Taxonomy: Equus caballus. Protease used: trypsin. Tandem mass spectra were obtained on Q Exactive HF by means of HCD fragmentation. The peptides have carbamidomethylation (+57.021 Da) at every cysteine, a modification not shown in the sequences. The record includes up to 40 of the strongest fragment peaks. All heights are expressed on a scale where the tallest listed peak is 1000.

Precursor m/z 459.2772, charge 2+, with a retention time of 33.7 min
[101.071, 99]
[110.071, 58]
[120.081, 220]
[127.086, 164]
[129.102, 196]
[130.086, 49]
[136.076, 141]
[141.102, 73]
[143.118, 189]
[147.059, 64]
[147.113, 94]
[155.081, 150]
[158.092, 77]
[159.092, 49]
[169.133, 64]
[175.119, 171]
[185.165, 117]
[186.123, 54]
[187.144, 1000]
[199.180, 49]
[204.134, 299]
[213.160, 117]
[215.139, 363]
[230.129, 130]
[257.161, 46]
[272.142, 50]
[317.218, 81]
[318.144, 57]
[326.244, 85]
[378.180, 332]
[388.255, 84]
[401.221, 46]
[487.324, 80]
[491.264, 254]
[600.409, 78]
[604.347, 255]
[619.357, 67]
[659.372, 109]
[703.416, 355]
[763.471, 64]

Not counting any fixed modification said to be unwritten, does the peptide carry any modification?
None.

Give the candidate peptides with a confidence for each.
GPYLVALGK
Estimated probability: 99%

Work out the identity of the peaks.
{"y1 +K": 147.113, "y2 +G": 204.134, "y3 +L": 317.218, "y4 +A": 388.255, "y5 +V": 487.324, "y6 +L": 600.409, "y7 +Y": 763.471, "b2 +GP": 155.081, "b3 +Y": 318.144, "y1-H2O": 129.102, "y1-NH3": 130.086, "y2-H2O": 186.123, "a2": 127.086, "Imm-Y": 136.076}

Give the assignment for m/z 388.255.
mz=388.255; ion=y4; description=the last 4 residues (ALGK), charge 1+

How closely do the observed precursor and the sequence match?
The error is +1.8 ppm relative to the theoretical m/z of 459.2764.

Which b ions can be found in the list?
b2 and b3.